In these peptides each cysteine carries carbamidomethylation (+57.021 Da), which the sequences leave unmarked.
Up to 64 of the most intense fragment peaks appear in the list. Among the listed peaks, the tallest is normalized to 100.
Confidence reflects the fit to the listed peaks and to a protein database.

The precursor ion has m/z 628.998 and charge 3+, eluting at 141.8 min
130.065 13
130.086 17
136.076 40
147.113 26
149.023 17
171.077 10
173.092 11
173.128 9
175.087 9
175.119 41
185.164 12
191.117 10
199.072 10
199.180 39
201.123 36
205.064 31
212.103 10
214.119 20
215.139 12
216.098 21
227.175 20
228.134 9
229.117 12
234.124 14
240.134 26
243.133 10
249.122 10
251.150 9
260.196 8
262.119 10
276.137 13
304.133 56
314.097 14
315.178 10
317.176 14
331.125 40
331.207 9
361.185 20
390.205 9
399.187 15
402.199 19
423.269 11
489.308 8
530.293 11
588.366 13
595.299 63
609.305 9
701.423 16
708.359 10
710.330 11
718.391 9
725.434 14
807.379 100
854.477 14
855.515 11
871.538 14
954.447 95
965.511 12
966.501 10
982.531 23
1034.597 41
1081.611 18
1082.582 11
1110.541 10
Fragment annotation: 147.113 -> y1 +K | 260.196 -> y2 +L | 489.308 -> y4 +QT | 588.366 -> y5 +V | 725.434 -> y6 +H | 854.477 -> y7 +E | 982.531 -> y8 +Q | 1081.611 -> y9 +V | 216.098 -> b2 +TN | 331.125 -> b3 +D | 130.086 -> y1-NH3 | 965.511 -> y8-NH3 | 199.072 -> b2-NH3 | 314.097 -> b3-NH3
Best match: TNDIVNFVQEHVQTLK (confidence 99%)
Modifications: none | Theoretical neutral mass: 1883.9741 Da | Share of listed intensity explained: 19% | Bond coverage: 10 of 15 | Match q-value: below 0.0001 | Observed mass: 1883.972 Da | Residues the ladder does not order: T1-N2, I4-F7, Q13-T14

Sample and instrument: Organism(s): Schistosoma mansoni. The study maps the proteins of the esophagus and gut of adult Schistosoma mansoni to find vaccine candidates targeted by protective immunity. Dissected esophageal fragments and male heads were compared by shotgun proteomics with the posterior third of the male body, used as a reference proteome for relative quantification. The sample: material: male posterior third (back end); time: adult, 45 days after mouse infection; sex: male. Proteolytic enzyme: trypsin.